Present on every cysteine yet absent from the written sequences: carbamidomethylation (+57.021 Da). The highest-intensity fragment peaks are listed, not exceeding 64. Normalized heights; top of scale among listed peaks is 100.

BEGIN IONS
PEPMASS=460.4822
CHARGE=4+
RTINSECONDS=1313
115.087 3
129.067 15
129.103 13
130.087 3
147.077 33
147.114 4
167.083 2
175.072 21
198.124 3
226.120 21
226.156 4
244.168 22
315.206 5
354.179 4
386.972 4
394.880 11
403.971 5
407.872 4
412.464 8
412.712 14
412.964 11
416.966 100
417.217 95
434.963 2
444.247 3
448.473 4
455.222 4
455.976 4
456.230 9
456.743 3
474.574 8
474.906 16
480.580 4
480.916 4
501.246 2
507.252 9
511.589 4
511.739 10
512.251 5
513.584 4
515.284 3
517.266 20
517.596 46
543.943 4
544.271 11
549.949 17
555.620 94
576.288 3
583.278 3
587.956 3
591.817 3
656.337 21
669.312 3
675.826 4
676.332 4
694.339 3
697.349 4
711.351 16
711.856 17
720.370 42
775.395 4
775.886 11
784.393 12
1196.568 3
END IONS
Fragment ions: 147.11 y1, 244.17 y2, 315.21 y3, 444.25 y4, 515.28 y5, 456.74 y9²⁺, 591.82 y11²⁺, 394.88 y11³⁺, 656.34 y12²⁺, 720.37 y13²⁺, 480.58 y13³⁺, 784.39 y14²⁺, 555.62 y15³⁺, 416.97 y15⁴⁺, 175.07 b2, 129.10 y1-H2O, 130.09 y1-NH3, 226.16 y2-H2O, 711.86 y13-NH3²⁺, 775.40 y14-H2O²⁺, 775.89 y14-NH3²⁺, 147.08 a2, 455.98 parent-H2O⁴⁺, 456.23 parent-NH3⁴⁺, 198.12 internal PQ-CO, 226.12 internal PQ, 354.18 internal PQQ, 417.22 y15⁴⁺+i, 480.92 y13³⁺+i
Leading candidate: SSPQQENRPGDKAEAPK
Confidence: near certain, 99%
Alternatives: none
Modifications: none
Formula: C75H123N25O29
Mass error: +4.3 ppm
Intensity explained: 68%
Protein match: Prickle-like protein 4 (PRICKLE4, Q2TBC4)
Location: 265-281
Protein's organism: Homo sapiens
Observed mass: 1837.900 Da

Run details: Organism: Homo sapiens. Peptide fragmentation: HCD.